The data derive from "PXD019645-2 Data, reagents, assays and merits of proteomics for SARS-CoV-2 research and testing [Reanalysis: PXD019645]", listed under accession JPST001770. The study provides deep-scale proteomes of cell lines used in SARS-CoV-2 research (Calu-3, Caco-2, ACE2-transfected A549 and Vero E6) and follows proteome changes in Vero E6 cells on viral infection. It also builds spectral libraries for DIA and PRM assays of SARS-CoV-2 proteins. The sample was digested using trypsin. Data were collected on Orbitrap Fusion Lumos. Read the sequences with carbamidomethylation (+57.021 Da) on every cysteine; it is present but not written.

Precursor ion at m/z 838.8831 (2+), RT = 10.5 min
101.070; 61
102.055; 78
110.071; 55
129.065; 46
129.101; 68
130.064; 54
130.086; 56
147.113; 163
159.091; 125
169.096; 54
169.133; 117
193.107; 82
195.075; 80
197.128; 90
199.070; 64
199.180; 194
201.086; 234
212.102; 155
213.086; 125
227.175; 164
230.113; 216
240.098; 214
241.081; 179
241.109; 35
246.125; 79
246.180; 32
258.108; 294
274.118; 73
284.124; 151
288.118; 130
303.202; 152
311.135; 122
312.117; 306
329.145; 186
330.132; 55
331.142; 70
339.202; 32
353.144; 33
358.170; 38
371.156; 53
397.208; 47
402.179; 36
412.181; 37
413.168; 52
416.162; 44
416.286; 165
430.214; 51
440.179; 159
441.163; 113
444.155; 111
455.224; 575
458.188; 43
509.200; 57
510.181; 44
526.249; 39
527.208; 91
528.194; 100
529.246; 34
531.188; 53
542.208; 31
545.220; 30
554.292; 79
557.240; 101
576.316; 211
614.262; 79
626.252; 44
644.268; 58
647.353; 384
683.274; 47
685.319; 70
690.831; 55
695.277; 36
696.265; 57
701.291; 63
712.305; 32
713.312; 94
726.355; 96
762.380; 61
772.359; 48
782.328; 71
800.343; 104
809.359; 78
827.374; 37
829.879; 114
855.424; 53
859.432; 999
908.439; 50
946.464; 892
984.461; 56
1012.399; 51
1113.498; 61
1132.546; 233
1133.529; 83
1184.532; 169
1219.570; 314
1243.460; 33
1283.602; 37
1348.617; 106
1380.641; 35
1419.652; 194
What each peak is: 101.070 -> a1 | 102.055 -> E immonium | 129.101 -> y1-H2O | 130.086 -> y1-NH3 | 147.113 -> y1 | 159.091 -> W immonium | 201.086 -> int(EA) | 213.086 -> int(PD) | 230.113 -> a2 | 240.098 -> b2-H2O | 241.081 -> b2-NH3 | 246.125 -> int(SW-CO) | 246.180 -> y2 | 258.108 -> b2 | 274.118 -> int(SW) | 284.124 -> int(PDA) | 288.118 -> int(AES) | 303.202 -> y3 | 311.135 -> b3-H2O | 312.117 -> b3-NH3 | 329.145 -> b3 | 331.142 -> int(CLG) | 371.156 -> int(SPDA) | 402.179 -> int(ACLG) | 416.286 -> y4 | 430.214 -> int(CLGV) | 440.179 -> b4-H2O | 441.163 -> b4-NH3 | 444.155 -> int(PDAC) | 458.188 -> b4 | 527.208 -> b5-H2O | 528.194 -> b5-NH3 | 545.220 -> b5 | 557.240 -> int(PDACL) | 576.316 -> y5 | 614.262 -> int(PDACLG) | 647.353 -> y6 | 762.380 -> y7 | 829.879 -> prec-H2O++ | 859.432 -> y8 | 946.464 -> y9 | 1012.399 -> b9-H2O | 1132.546 -> y10 | 1219.570 -> y11 | 1243.460 -> b11-H2O | 1348.617 -> y12 | 1419.652 -> y13
Possible identities:
- QEAESWSPDACLGVK [0.99]
Elemental formula: C71H109N19O26S | Calculated monoisotopic mass: 1675.7512 Da | Explained intensity: 66% | Bond coverage: 13 of 14 | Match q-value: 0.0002 | Observed mass: 1675.752 Da | Residues whose order the peaks leave open: Q1-E2